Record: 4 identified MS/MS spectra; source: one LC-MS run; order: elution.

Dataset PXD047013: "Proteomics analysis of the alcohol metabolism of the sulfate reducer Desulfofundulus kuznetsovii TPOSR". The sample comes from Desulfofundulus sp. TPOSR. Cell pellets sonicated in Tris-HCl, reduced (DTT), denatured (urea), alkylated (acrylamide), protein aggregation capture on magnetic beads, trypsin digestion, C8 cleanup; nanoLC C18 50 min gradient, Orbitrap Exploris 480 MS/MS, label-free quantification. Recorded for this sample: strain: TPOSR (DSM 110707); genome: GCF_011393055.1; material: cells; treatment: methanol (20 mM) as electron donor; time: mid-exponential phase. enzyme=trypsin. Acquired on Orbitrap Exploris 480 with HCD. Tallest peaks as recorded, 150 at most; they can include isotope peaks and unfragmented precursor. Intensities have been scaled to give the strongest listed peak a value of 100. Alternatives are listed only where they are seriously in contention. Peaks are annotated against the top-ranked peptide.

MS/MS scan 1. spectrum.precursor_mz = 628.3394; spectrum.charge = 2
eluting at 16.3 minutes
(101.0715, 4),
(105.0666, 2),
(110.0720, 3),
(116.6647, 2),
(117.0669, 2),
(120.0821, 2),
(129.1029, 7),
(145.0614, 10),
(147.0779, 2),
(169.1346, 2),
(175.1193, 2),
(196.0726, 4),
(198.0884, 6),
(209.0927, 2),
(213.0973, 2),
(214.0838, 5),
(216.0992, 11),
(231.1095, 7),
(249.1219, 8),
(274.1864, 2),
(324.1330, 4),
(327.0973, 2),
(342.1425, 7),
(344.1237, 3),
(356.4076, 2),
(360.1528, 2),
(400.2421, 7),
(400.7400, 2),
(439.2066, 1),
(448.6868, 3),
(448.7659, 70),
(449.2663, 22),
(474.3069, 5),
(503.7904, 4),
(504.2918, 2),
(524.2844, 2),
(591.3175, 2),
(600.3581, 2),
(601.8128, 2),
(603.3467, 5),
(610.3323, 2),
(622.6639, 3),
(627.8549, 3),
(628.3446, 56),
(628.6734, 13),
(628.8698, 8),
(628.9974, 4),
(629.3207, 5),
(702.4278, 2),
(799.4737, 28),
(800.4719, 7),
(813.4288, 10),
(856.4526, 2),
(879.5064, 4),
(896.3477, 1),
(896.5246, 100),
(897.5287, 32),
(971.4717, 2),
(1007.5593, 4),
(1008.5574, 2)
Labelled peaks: 101.0715: imm(Q) | 117.0669: a2 | 145.0614: b2 | 175.1193: y1 | 198.0884: int. SQ-H2O | 214.0838: b3-H2O | 216.0992: int. SQ | 274.1864: y2 | 342.1425: b4-H2O | 360.1528: b4 | 400.2421: y7^2 | 400.7400: y7^2 13C | 448.7659: y8^2 | 449.2663: y8^2 13C | 474.3069: y4 | 503.7904: y9-H2O^2 | 504.2918: y9-H2O^2 13C | 591.3175: y11-NH3^2 | 603.3467: y5 | 702.4278: y6 | 799.4737: y7 | 800.4719: y7 13C | 879.5064: y8-NH3 | 896.5246: y8 | 897.5287: y8 13C | 1007.5593: y9-NH3 | 1008.5574: y9-NH3 13C
Candidates:
#1 GSSQPPVETVVR - 99%
Monoisotopic mass: 1254.6568 Da
Precursor error: +5.9 ppm
Share of listed intensity explained: 67%
Neutral mass: 1254.664 Da

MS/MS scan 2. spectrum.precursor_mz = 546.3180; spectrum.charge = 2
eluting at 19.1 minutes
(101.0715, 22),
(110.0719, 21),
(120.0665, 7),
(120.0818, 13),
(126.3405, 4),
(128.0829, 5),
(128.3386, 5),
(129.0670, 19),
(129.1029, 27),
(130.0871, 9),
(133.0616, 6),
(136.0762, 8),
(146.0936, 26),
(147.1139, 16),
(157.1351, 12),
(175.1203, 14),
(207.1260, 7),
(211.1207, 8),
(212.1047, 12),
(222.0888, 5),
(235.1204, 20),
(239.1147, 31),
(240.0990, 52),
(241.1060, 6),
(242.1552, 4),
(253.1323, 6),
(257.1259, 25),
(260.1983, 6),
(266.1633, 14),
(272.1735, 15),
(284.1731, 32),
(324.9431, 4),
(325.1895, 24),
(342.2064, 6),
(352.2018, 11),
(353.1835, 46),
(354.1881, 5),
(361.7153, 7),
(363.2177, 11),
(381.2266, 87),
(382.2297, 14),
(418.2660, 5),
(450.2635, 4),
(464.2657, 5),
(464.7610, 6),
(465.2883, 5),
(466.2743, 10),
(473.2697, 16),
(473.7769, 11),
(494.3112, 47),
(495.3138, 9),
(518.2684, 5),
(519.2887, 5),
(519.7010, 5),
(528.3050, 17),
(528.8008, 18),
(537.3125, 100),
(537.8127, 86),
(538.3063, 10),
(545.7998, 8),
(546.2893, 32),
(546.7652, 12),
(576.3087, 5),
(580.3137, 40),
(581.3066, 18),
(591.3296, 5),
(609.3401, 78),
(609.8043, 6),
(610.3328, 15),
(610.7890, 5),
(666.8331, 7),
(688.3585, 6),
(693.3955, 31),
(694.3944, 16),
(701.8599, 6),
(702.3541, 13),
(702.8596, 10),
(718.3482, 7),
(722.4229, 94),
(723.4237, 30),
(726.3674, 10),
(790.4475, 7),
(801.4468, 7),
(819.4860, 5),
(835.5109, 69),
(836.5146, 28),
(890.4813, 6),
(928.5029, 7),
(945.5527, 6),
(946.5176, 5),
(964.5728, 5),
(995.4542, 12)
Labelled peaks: 101.0715: a1 | 110.0719: imm(H) | 129.1029: y1-H2O | 130.0871: y1-NH3 | 147.1139: y1 | 207.1260: int. PH-CO | 235.1204: int. PH | 239.1147: b2-H2O | 240.0990: b2-NH3 | 257.1259: b2 | 266.1633: y2-H2O | 284.1731: y2 | 342.2064: int. ILD | 352.2018: b3-H2O | 353.1835: b3-NH3 | 354.1881: b3-NH3 13C | 361.7153: y6^2 | 363.2177: y3-H2O | 381.2266: y3 | 382.2297: y3 13C | 465.2883: b4-H2O | 494.3112: y4 | 495.3138: y4 13C | 537.3125: parent-H2O^2 | 537.8127: parent-H2O^2 13C | 580.3137: b5-H2O | 591.3296: y5-H2O | 609.3401: y5 | 693.3955: b6-H2O | 694.3944: b6-H2O 13C | 722.4229: y6 | 723.4237: y6 13C | 790.4475: b7-H2O | 835.5109: y7 | 836.5146: y7 13C | 945.5527: y8-H2O
Candidates:
#1 QQILDLPHK - 99%
Monoisotopic mass: 1090.6135 Da
Precursor error: +7.3 ppm
Share of listed intensity explained: 68%
Neutral mass: 1090.621 Da

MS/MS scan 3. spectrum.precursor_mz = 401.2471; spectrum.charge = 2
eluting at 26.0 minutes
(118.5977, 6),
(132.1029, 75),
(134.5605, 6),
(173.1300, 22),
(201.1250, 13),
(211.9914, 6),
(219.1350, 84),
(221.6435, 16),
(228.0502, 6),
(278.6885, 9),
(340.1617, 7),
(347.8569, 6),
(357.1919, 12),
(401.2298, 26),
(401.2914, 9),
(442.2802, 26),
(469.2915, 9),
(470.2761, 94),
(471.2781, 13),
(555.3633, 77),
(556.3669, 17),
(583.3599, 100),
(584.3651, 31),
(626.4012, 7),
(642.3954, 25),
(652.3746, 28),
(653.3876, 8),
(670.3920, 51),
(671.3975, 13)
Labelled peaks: 132.1029: y1 | 201.1250: y2-H2O | 219.1350: y2 | 340.1617: b3-NH3 | 357.1919: b3 | 442.2802: a4 | 470.2761: b4 | 471.2781: b4 13C | 555.3633: a5 | 556.3669: a5 13C | 583.3599: b5 | 584.3651: b5 13C | 642.3954: a6 | 670.3920: b6 | 671.3975: b6 13C
Candidates:
#1 AREIISL - 90%
Monoisotopic mass: 800.4756 Da
Precursor error: +5.0 ppm
Share of listed intensity explained: 80%
Neutral mass: 800.480 Da

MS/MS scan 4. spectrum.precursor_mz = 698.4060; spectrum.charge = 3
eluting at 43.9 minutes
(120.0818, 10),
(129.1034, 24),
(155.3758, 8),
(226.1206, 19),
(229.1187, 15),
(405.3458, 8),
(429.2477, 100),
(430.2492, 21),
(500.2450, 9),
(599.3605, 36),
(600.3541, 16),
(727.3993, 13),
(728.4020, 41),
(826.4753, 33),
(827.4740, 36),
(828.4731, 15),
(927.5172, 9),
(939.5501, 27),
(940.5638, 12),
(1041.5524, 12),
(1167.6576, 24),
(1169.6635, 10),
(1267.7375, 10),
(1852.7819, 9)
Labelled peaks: 129.1034: y1-H2O | 226.1206: int. PQ | 229.1187: int. DI | 429.2477: y4 | 430.2492: y4 13C | 599.3605: y6 | 727.3993: b7 | 728.4020: y7 | 826.4753: b8 | 827.4740: y8 | 828.4731: y8 13C | 939.5501: b9 | 1041.5524: y10 | 1167.6576: b11 | 1267.7375: y12
Candidates:
#1 AKELGDIVLIDVVEGIPQGK - 90%
Monoisotopic mass: 2092.1780 Da
Precursor error: +8.7 ppm
Share of listed intensity explained: 82%
Neutral mass: 2092.196 Da